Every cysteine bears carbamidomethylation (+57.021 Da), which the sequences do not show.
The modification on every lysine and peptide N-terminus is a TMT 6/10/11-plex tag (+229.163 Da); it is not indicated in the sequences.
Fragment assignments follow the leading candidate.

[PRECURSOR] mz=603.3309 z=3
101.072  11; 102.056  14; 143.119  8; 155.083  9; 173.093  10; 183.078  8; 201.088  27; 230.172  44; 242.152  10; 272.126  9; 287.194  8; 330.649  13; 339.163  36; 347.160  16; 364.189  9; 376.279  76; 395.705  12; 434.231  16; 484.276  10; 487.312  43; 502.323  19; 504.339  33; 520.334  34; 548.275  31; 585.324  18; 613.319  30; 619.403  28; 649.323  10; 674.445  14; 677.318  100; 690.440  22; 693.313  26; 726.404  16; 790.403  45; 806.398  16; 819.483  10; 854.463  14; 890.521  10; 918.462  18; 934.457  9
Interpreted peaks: 376.279: y1; 504.339: y2; 674.445: y4; 287.194: b1; 693.313: b4; 806.398: b5; 934.457: b6; 487.312: y2-NH3; 272.126: internal AEA; 101.072: Q immonium; 102.056: E immonium; 230.172: tag ion
Plausible peptides:
1. GM[+31.9898]NELQAEAVQK (90%)
Elemental formula: C70[13C]8H132N18[15N]2O26S | Theoretical neutral mass: 1806.9551 Da | Mass error: +8.7 ppm | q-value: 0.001 | Species: Desulfitobacterium hafniense | Observed mass: 1806.971 Da

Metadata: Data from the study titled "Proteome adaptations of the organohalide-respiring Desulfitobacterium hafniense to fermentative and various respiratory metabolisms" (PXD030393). The sample comes from Desulfitobacterium hafniense DCB-2. Sample conditions: strain: DCB-2; material: cells; extract: OFF-Gel peptide fraction; fraction: 02. Digestion of the proteins employed trypsin. Spectra from Orbitrap Fusion Lumos, fragmentation method HCD.